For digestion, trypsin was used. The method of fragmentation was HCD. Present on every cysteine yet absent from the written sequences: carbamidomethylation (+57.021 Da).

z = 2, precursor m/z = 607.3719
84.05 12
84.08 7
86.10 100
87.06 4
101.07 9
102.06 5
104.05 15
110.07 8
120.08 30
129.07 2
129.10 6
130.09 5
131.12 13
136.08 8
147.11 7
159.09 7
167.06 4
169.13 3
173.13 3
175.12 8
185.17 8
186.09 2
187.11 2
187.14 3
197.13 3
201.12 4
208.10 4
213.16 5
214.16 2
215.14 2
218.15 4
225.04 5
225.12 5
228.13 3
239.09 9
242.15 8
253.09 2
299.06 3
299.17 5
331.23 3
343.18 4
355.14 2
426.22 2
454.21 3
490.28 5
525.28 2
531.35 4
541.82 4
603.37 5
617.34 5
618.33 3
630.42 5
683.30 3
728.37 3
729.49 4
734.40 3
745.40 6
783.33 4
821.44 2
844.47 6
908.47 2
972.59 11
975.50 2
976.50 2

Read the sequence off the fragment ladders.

Precursor neutral mass is 1212.729 Da (m/z 607.3719, charge state 2+).

From a start of water plus a proton (19.018), the y ions read from the C-terminal end:
y1 147.11: +128.09 = K
y2 218.15: +71.04 = A
y3 331.23: +113.08 = L/I
y5 531.35: +200.12 = a gap that fits L/I + S, or T + V (order open)
y6 630.42: +99.07 = V
y7 729.49: +99.07 = V
y9 972.59: +243.10 = a gap that fits D + Q, or E + N, or G + W (order open)
Last y ion to whole peptide (MH+): 241.15 = a gap that fits L/I + Q (order open)

b ladder as read from the N-terminus, with a proton (1.007) as the base:
b2 242.15: +241.14 = a gap that fits L/I + Q (order open)
b3 299.17: +57.02 = G

Joining the ladders at b 299.17 and y 729.49: 186.08 = W

Combined: [241.14 Da]GWVV[200.12 Da]LAK. These steps give only the mass of each gap. Each L may be isoleucine.

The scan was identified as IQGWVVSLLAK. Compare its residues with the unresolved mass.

IQ weighs 241.143, for the gap of 241.14.
SL weighs 200.116, for the gap of 200.12.
The peptide's calculated mass is 1212.723 Da.

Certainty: 99%
What each peak is:
84.05,imm Q-NH3
84.08,imm K-NH3
86.10,imm L/I
101.07,imm Q
129.10,y1-H2O
130.09,y1-NH3
147.11,y1
159.09,imm W
186.09,int(QG)
187.11,int(VS)
201.12,y2-NH3
214.16,a2
218.15,y2
225.12,b2-NH3
242.15,b2
299.17,b3
331.23,y3
343.18,int(GWV)
531.35,y5
541.82,y10-H2O++
630.42,y6
729.49,y7
972.59,y9
Looks chimeric with: DHNTVTDMSSMIALMR/3 at m/z 607.95, with y1 175.12, b2 253.09, y4 490.28, y5 603.37, y6 734.40, y7 821.44, y8 908.47